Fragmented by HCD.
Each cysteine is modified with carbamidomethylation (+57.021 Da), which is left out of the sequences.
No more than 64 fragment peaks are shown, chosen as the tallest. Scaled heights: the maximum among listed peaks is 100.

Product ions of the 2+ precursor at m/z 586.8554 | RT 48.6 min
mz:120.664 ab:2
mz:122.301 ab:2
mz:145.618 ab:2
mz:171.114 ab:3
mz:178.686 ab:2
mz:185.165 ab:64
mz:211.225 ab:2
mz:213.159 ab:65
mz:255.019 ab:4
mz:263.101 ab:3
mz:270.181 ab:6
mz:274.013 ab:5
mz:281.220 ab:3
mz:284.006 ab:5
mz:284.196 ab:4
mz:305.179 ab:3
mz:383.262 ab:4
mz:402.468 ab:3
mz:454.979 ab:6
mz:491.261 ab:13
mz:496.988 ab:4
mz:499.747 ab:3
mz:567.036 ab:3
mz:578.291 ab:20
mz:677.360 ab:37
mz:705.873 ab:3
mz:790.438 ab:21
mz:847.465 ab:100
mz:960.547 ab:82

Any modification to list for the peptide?
No, nothing to report.

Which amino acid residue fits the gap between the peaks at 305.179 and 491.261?
The difference is 186.082, which corresponds to tryptophan (W), residue mass 186.079.

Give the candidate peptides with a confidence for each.
VLIGIVSWGTK, 99%

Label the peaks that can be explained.
305.179 y3 +GTK, 491.261 y4 +W, 578.291 y5 +S, 677.360 y6 +V, 790.438 y7 +I, 847.465 y8 +G, 960.547 y9 +I, 213.159 b2 +VL, 383.262 b4 +IG, 185.165 a2, 171.114 int. IG, 270.181 int. GIV, 284.196 int. LIG

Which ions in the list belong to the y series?
y3, y4, y5, y6, y7, y8 and y9.